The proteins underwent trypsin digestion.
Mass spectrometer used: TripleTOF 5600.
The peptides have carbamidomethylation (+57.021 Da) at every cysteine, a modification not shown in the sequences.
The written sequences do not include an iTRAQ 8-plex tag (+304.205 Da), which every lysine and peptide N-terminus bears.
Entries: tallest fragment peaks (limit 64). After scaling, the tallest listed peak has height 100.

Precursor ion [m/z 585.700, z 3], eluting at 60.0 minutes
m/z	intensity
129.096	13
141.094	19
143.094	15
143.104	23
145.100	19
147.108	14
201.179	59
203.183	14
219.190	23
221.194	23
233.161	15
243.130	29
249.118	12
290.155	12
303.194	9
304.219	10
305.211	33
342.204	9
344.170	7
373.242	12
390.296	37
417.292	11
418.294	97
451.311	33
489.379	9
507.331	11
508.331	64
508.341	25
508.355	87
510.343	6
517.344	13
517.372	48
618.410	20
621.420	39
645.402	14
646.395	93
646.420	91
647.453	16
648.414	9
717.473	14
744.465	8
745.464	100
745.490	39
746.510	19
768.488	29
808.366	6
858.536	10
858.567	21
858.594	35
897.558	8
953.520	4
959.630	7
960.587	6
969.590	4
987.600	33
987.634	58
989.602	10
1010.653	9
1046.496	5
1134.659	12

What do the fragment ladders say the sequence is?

Charge 3+ and m/z 585.700 put the neutral mass of the precursor at 1754.078 Da.

y ions read from the C-terminal end; the starting point is water plus a proton (19.018):
y1 451.311: +432.293 = K(+304.21)
y2 508.341: +57.030 = G
y3 621.420: +113.079 = L/I
y4 768.488: +147.068 = F
What remains between the final y ion and the whole peptide (MH+)? 986.60 = residues left unassigned

b series (read from the N-terminus; start 1.007, a proton):
b1 418.294: +417.287 = L/I with the terminal +304.21
b2 517.372: +99.078 = V
b3 646.420: +129.048 = E
b5 858.567: +212.147 = a gap that may be L/I + V (this step gives no order)
b6 987.600: +129.033 = E
b7 1134.659: +147.059 = F
From the end of the b ladder to the whole peptide (MH+, less water): 602.42 = residues left unassigned

What the steps support is LVE[212.147]EFLGK; they leave the rest open. Read L as L or I.

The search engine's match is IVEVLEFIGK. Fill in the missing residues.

VL accounts for the 212.147 gap (calc. 212.152).
Peptide mass: 1754.080 Da (calculated).

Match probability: 0.99
Peak annotations: {"305.21": "cleaved tag", "390.30": "a1", "418.29": "b1", "451.31": "y1", "489.38": "a2", "508.34": "y2", "517.37": "b2", "618.41": "a3", "621.42": "y3", "646.42": "b3", "717.47": "a4", "745.46": "b4", "768.49": "y4", "858.57": "b5", "969.59": "b6-H2O", "987.60": "b6", "1134.66": "b7"}